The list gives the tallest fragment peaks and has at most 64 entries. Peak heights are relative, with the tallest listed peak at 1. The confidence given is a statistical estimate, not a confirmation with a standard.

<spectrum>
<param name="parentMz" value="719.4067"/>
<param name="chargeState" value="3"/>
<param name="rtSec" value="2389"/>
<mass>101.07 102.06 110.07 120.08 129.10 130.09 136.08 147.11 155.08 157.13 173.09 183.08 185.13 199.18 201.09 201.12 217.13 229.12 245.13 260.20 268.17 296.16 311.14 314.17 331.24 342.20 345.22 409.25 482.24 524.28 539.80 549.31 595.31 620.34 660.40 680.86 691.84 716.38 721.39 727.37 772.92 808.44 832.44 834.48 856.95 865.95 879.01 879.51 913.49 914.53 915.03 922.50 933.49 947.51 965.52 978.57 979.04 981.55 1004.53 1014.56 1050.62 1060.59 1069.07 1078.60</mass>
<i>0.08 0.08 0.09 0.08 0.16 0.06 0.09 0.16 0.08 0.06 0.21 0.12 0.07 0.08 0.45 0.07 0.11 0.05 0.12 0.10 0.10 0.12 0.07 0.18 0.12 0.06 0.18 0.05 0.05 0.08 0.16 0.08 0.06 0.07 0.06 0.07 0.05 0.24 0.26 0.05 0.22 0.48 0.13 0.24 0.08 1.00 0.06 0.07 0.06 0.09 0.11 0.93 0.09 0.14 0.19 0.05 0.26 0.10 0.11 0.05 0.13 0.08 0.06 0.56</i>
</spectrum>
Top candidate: EAQAAGRPALIPFLTAGFPTK - confident, 99%
Mods: none
Formula: C100H158N26O27
Calculated monoisotopic mass: 2155.1790 Da
Precursor mass error: +8.9 ppm
Matched intensity: 41%
Protein's organism: Nitratidesulfovibrio vulgaris
Order taken from the database: E1-A2, A5-L10, G17-F18, P19-T20
Annotated peaks:
101.07 → imm. Q
102.06 → a1
120.08 → imm. F
129.10 → y1-H2O
130.09 → y1-NH3
147.11 → y1
173.09 → a2
183.08 → b2-H2O
201.09 → b2
311.14 → b3-H2O
345.22 → y3
539.80 → b11++
549.31 → y5
620.34 → y6
721.39 → y7
834.48 → y8
879.01 → y17++
879.51 → y17++ isotope
914.53 → y18++
915.03 → y18++ isotope
947.51 → b10-H2O
965.52 → b10
978.57 → y19++
981.55 → y9
1050.62 → a11
1060.59 → b11-H2O
1078.60 → b11

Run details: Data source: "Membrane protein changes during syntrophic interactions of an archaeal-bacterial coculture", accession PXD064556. The study covers Nitratidesulfovibrio vulgaris str. Hildenborough and Methanococcus maripaludis S2. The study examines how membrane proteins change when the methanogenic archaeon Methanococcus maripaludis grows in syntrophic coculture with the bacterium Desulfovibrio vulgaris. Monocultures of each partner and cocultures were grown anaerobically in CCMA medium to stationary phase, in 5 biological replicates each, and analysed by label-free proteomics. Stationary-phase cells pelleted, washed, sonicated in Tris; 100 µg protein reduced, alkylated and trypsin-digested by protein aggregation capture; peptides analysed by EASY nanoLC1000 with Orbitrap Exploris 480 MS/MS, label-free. Sample conditions: material: whole cells; medium: CCMA medium, anaerobic, 37 °C; time: stationary phase. Peptides were generated by digestion with trypsin. Mass spectrometer Orbitrap Exploris 480, fragmentation HCD.